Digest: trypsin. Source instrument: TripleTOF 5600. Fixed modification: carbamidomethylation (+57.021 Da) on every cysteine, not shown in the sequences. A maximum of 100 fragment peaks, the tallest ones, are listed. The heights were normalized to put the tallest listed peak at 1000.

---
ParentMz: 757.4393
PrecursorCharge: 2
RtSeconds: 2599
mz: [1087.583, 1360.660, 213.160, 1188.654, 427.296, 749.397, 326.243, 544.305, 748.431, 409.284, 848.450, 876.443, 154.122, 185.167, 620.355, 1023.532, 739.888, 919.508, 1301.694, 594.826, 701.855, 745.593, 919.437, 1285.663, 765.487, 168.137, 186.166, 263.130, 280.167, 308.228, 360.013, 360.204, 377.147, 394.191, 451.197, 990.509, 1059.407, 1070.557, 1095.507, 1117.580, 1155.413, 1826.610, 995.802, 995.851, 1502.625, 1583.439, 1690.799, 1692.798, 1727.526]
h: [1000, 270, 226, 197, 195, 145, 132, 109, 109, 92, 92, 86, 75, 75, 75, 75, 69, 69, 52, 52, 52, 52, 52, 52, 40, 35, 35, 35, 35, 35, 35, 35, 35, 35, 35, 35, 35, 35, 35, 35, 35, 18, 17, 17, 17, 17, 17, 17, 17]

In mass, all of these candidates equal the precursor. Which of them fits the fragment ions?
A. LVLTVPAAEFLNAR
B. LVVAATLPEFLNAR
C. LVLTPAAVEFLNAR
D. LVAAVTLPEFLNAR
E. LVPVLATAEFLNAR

C, that is, LVLTPAAVEFLNAR. A count of matched b and y ions gives 11 for A, 5 for B, 13 for C, 5 for D and 6 for E.

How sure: almost certain, 99%
What each peak is:
1087.583 → y10
213.160 → b2
1188.654 → y11
427.296 → b4
749.397 → y6
326.243 → b3
544.305 → y10++
748.431 → p-H2O++
409.284 → b4-H2O
848.450 → y7
185.167 → a2
620.355 → y5
919.508 → y8
594.826 → y11++
765.487 → b8
308.228 → b3-H2O
360.204 → y3
1070.557 → y10-NH3